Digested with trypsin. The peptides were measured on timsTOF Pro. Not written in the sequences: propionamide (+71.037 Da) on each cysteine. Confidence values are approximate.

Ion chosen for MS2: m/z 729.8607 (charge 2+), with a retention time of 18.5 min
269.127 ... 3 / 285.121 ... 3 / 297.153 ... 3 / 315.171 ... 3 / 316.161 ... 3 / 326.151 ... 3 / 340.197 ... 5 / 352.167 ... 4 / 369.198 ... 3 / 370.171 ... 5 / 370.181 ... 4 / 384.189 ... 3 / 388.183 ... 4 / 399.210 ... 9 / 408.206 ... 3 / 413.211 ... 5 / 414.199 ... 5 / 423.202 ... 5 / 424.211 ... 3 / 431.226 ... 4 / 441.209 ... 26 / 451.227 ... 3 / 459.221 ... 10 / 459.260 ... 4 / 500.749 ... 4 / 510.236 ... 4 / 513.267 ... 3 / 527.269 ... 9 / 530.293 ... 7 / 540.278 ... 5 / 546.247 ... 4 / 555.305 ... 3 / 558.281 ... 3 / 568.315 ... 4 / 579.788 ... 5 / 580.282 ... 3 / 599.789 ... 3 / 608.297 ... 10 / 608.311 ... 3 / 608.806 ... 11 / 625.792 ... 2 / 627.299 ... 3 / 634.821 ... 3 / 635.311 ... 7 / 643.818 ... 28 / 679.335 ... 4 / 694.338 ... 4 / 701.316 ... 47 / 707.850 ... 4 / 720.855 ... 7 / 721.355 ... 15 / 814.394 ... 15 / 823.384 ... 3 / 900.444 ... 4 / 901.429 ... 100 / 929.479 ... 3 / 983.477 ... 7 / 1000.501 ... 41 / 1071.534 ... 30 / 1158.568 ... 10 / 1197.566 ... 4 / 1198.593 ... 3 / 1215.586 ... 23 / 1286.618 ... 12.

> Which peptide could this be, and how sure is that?
TAAGSAVSICQHSR (confident)

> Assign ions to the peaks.
y3 (399.21), y4 (527.27), y5 (701.32), y6 (814.39), y7 (901.43), y8 (1000.50), y8^2 (500.75), y9 (1071.53), y10 (1158.57), y10^2 (579.79), y11 (1215.59), y11^2 (608.30), y12 (1286.62), y12^2 (643.82), y13^2 (679.34), b5 (388.18), b6 (459.22), b7 (558.28), b12 (1197.57), y4-NH3 (510.24), y8-NH3 (983.48), y11-NH3^2 (599.79), y12-H2O^2 (634.82), y12-NH3^2 (635.31), b5-H2O (370.17), b6-H2O (441.21), b7-H2O (540.28), a6 (431.23), a7 (530.29), p-H2O^2 (720.86), p-NH3^2 (721.36)

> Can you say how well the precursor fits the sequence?
The calculated value is m/z 729.8595, and the resulting error is +1.6 ppm.

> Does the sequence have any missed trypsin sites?
Zero.

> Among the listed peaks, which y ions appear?
y3, y4, y5, y6, y7, y8, y9, y10, y11, y12 and y13.

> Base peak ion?
m/z 901.429 = y7; the last 7 residues (SICQHSR), charge 1+.